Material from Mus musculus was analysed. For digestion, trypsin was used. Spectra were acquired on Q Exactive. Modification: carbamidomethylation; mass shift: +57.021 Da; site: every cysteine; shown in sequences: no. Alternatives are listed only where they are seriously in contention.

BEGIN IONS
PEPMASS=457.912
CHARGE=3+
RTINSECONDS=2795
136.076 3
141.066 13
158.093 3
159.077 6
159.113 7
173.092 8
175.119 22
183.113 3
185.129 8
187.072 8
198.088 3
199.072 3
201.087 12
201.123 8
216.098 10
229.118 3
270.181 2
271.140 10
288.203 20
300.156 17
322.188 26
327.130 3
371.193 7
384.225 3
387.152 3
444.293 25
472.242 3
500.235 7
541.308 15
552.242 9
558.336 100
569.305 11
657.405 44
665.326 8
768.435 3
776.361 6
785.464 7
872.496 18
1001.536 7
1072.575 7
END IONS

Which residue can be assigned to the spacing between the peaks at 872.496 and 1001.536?
Measured gap 129.040 versus residue mass 129.043: a match to glutamate (E).

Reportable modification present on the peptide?
Yes, specifically formylation on K10.

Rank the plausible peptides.
ADIAESQVNK[Formyl]LR (prob. 90%)

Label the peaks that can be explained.
175.119 (y1) | 288.203 (y2) | 444.293 (y3) | 558.336 (y4) | 657.405 (y5) | 785.464 (y6) | 872.496 (y7) | 1001.536 (y8) | 1072.575 (y9) | 187.072 (b2) | 300.156 (b3) | 371.193 (b4) | 500.235 (b5) | 158.093 (y1-NH3) | 541.308 (y4-NH3) | 768.435 (y6-NH3) | 159.077 (a2) | 472.242 (a5) | 173.092 (int(AE-CO)) | 185.129 (int(IA)) | 198.088 (int(SQ-H2O)) | 201.087 (int(AE)) | 201.123 (int(DI-CO)) | 216.098 (int(SQ)) | 229.118 (int(DI)) | 270.181 (int(K[Formyl]L)) | 271.140 (int(NK[Formyl])) | 384.225 (int(NK[Formyl]L))

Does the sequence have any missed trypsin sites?
Missed sites: 0.

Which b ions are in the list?
b2, b3, b4 and b5.

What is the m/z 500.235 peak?
The peak at m/z 500.235 belongs to b5, i.e. the first 5 residues (ADIAE), charge 1+.

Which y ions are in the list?
y1, y2, y3, y4, y5, y6, y7, y8 and y9.